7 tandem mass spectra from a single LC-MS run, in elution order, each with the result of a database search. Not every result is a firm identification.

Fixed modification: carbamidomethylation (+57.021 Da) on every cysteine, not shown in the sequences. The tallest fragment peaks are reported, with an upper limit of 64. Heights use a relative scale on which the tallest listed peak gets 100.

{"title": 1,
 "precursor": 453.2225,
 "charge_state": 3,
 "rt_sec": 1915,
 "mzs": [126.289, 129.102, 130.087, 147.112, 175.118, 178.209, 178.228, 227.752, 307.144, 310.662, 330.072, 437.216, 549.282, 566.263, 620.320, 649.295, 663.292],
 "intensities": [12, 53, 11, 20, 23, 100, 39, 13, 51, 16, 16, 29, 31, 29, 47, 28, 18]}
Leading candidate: HGLEETAAK(+114.04)CK
Match confidence: near certain
Formula: C55H92N18O20S; Precursor error: +0.1 ppm; Bond coverage: 6 of 10; Species: Homo sapiens
Peak assignments: 129.102 -> y1-H2O, 130.087 -> y1-NH3, 147.112 -> y1, 307.144 -> y2, 310.662 -> y4++, 437.216 -> b4, 549.282 -> y3, 566.263 -> b5, 620.320 -> y4, 649.295 -> b6-H2O

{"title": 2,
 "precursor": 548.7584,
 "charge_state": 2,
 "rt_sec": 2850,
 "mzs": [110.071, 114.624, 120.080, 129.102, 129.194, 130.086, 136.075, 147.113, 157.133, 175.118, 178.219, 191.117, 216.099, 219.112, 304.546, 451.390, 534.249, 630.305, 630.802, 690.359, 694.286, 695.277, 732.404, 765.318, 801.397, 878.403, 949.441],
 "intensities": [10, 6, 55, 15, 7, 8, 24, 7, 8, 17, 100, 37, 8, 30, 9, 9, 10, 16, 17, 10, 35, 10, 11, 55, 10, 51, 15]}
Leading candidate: FALACNASDK
Match confidence: near certain
Formula: C46H73N13O16S; Precursor error: +0.3 ppm; Bond coverage: 6 of 9; Species: Homo sapiens
Peak assignments: 120.080 -> immonium F, 129.102 -> y1-H2O, 130.086 -> y1-NH3, 147.113 -> y1, 191.117 -> a2, 219.112 -> b2, 534.249 -> y5, 694.286 -> y6, 765.318 -> y7, 878.403 -> y8, 949.441 -> y9

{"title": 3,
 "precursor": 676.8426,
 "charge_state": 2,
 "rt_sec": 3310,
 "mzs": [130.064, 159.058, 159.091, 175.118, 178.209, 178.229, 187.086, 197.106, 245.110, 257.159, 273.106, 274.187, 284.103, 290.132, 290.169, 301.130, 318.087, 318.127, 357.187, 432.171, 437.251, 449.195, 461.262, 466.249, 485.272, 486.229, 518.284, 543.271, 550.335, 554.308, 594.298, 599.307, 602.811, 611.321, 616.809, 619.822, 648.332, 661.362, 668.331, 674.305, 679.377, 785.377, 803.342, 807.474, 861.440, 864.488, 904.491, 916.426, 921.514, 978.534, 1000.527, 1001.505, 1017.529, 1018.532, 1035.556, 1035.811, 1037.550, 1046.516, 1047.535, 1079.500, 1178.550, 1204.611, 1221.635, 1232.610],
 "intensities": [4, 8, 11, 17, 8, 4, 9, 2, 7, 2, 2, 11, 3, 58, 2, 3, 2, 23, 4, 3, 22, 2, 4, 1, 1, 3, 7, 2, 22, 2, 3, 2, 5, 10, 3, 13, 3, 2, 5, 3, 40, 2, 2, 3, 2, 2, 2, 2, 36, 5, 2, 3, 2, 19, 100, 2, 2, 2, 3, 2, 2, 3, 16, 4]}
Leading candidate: MWNK(+114.04)ELYVR
Match confidence: near certain
Formula: C61H93N17O16S; Precursor error: -0.0 ppm; Bond coverage: 8 of 8; Species: Homo sapiens
Peak assignments: 159.091 -> immonium W, 175.118 -> y1, 257.159 -> y2-NH3, 274.187 -> y2, 290.132 -> a2, 301.130 -> int WN, 318.127 -> b2, 357.187 -> int NK(+114.04), 432.171 -> b3, 437.251 -> y3, 461.262 -> y6++, 485.272 -> int K(+114.04)EL, 486.229 -> int NK(+114.04)E, 518.284 -> y7++, 543.271 -> int WNK(+114.04), 550.335 -> y4, 602.811 -> y8-NH3++, 611.321 -> y8++, 648.332 -> int K(+114.04)ELY, 661.362 -> y5-H2O, 668.331 -> precursor-NH3++, 674.305 -> b4, 679.377 -> y5, 803.342 -> b5, 904.491 -> y6-NH3, 916.426 -> b6, 921.514 -> y6, 1018.532 -> y7-NH3, 1035.556 -> y7, 1079.500 -> b7, 1178.550 -> b8, 1204.611 -> y8-NH3, 1221.635 -> y8

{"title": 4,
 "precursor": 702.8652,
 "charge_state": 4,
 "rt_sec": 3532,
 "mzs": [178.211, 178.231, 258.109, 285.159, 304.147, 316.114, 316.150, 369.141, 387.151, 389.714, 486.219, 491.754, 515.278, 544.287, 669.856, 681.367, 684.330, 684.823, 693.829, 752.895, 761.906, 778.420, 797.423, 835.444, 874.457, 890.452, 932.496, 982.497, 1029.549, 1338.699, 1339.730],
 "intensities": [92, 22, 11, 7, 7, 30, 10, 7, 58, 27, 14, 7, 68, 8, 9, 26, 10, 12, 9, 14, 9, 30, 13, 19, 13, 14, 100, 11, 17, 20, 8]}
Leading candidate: AK(+114.04)AADRLPNLSSPSAEGPPGPPSGPAPR
Match confidence: very likely
Formula: C120H194N38O40; Precursor error: +0.1 ppm; Bond coverage: 8 of 27; Species: Homo sapiens
Peak assignments: 258.109 -> int AAD, 389.714 -> y8++, 515.278 -> y11++, 669.856 -> b12++, 681.367 -> y7, 752.895 -> b14-H2O++, 761.906 -> b14++, 778.420 -> y8, 797.423 -> b15++, 835.444 -> y9, 890.452 -> b17++, 932.496 -> y10, 1029.549 -> y11

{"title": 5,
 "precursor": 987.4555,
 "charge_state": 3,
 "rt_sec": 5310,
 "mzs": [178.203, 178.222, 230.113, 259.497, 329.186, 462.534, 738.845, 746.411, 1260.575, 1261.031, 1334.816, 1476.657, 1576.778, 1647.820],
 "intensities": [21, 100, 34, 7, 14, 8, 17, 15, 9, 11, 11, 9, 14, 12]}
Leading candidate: TQVIDDESDYFASDSNQWLSK(+114.04)LER
Match confidence: toss-up
Peak assignments: 230.113 -> b2, 329.186 -> b3, 746.411 -> y5, 1576.778 -> y12, 1647.820 -> y13

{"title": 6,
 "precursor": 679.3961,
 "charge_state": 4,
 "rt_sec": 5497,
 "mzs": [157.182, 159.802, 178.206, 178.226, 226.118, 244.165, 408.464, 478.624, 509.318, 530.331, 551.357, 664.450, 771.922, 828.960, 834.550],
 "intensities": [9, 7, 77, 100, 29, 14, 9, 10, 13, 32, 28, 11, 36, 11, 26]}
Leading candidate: SLK(+114.04)RPLEATFDLGIPQAVLPPLPK
Match confidence: very likely
Formula: C126H208N32O34; Precursor error: +0.8 ppm; Bond coverage: 6 of 23; Species: Homo sapiens
Peak assignments: 244.165 -> y2, 530.331 -> y10++, 551.357 -> y5, 664.450 -> y6, 771.922 -> b13++, 834.550 -> y8

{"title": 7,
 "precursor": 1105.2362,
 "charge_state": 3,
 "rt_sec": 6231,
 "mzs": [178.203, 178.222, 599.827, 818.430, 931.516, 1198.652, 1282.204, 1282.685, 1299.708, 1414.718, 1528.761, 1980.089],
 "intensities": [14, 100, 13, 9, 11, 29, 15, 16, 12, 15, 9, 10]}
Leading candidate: FMCAQLPNPVLDSISIIDTPGILSGEK(+114.04)QR
Match confidence: toss-up
Peak assignments: 599.827 -> y10++, 1198.652 -> y10, 1282.204 -> y23++, 1282.685 -> y11-NH3, 1299.708 -> y11, 1414.718 -> y12

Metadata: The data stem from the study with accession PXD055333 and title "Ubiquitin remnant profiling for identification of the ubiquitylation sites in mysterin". The sample was obtained from Homo sapiens. Experimental condition: strain: HEK293T; material: cells; genotype: mysterin RING finger and ATPase mutant (H4014N/K2426A/K2775A) overexpression; extract: K-ε-GG ubiquitin remnant peptide enrichment. The enzyme used for digestion was trypsin. The spectra come from Orbitrap Fusion Lumos, and fragmentation was by HCD.